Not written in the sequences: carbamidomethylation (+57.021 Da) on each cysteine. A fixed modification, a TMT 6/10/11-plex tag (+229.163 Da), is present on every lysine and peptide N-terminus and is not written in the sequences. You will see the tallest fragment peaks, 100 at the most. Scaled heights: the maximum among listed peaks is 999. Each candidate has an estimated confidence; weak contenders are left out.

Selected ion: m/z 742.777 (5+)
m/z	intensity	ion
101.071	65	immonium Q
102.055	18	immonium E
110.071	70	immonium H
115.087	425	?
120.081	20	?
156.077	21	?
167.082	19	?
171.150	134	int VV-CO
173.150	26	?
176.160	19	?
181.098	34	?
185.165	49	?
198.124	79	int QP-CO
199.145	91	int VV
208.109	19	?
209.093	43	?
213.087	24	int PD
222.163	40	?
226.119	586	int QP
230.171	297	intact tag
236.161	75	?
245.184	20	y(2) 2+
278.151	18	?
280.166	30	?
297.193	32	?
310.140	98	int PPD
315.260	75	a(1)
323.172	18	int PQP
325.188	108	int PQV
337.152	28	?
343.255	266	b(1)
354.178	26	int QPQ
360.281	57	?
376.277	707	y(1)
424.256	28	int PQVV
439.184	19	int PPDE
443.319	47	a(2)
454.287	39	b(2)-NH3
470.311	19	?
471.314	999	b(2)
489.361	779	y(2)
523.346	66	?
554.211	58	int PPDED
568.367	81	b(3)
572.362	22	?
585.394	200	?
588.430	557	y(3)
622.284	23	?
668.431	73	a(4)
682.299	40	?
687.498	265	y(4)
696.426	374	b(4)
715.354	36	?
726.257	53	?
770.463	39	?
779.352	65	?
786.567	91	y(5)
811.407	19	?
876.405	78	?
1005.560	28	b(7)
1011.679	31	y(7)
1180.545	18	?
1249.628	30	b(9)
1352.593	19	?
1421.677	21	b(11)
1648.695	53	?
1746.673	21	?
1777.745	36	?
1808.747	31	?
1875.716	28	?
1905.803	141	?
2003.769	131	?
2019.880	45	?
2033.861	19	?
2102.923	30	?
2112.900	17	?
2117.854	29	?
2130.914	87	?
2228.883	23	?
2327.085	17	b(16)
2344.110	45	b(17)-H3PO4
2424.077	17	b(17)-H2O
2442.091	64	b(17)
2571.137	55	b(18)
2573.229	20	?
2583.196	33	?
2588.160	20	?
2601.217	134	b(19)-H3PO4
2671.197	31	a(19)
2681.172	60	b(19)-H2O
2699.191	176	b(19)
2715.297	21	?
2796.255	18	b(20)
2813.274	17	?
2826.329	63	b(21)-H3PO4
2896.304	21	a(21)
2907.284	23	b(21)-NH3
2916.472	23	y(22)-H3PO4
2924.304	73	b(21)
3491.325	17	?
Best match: IQPQPPDEDGDHS(+79.97)DKEDEQPQVVVLK (prob. 99%)
Formula: C149[13C]12H257N37[15N]3O57P
Calculated mass: 3708.8493 Da
Explained intensity: 74%
Bond coverage: 17 of 25
Source protein: Uncharacterized protein KIAA1143 (KIAA1143, Q96AT1)
Position in protein: 38-63
Residues the ladder does not order: P5-D7, E8-D9, G10-D11, H12-E16

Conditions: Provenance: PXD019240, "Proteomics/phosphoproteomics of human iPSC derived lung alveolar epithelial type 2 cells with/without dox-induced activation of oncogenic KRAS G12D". The material is from Homo sapiens. The proteins underwent trypsin digestion. The peptides were measured on Q Exactive HF-X. Charge deconvolution was applied to those fragments whose charge was readable.